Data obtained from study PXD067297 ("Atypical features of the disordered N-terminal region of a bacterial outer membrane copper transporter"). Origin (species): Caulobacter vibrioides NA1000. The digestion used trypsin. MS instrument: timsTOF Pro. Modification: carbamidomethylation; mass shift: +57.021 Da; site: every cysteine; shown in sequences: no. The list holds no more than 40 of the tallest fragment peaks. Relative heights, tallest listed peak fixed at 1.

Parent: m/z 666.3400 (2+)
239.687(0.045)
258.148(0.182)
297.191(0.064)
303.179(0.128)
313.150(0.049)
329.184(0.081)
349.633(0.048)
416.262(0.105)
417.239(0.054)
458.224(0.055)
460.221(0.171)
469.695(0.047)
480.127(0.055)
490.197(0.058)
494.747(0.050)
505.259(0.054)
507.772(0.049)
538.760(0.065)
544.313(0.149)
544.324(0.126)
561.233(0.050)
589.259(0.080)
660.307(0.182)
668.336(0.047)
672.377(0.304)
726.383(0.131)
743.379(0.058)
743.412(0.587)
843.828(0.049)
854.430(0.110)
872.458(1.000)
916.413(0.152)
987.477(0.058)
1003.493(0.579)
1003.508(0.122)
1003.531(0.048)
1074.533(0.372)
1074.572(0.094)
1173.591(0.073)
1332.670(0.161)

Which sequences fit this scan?
SAVAMEAQQIQR (99%)

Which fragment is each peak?
b(3) 258.148, y(2) 303.179, b(4) 329.184, y(3) 416.262, b(5) 460.221, y(4) 544.324, b(6) 589.259, b(7) 660.307, y(5) 672.377, y(6)-NH3 726.383, y(6) 743.412, y(7) 872.458, b(9) 916.413, y(8) 1003.493, y(9) 1074.533, y(10) 1173.591

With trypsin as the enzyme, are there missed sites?
No site was missed.

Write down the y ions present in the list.
y2, y3, y4, y5, y6, y7, y8, y9 and y10.

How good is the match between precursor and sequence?
The calculated m/z is 666.3404, so the error is -0.7 ppm.